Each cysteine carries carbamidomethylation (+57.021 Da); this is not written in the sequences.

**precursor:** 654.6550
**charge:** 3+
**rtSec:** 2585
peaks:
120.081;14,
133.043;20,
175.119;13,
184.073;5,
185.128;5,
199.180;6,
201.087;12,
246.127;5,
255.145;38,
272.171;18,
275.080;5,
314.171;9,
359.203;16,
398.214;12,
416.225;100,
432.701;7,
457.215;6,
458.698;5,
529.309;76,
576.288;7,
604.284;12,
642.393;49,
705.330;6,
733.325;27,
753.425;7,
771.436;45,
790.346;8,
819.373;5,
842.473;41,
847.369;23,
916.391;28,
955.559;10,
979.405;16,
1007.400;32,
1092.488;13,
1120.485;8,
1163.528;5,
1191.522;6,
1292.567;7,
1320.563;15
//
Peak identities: immonium F 120.081, immonium C(cam) 133.043, y1+ 175.119, int(LA) 185.128, int(AE) 201.087, y2-NH3+ 255.145, y2+ 272.171, int(GGC) 275.080, int(LAE) 314.171, y3+ 359.203, y4-H2O+ 398.214, y4+ 416.225, b4+ 457.215, y5+ 529.309, a5+ 576.288, b5+ 604.284, y6+ 642.393, a6+ 705.330, b6+ 733.325, y7-H2O+ 753.425, y7+ 771.436, b7+ 790.346, a8+ 819.373, y8+ 842.473, b8+ 847.369, y9+ 955.559, a9+ 979.405, b9+ 1007.400, a10+ 1092.488, b10+ 1120.485, a11+ 1163.528, b11+ 1191.522, a12+ 1292.567, b12+ 1320.563
Peptide: ARDNFEGGCLAELIGSPR (confidence 99%)
Mods: only the fixed ones | Formula: C82H132N26O28S | Theoretical neutral mass: 1960.9425 Da | Precursor error: +0.3 ppm | Intensity explained: 92% | Observed mass: 1960.943 Da | Order not shown by the fragments: A1-N4

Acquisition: Sample details: run type: standard. Fragmentation was done with HCD. Source: synthetic peptides.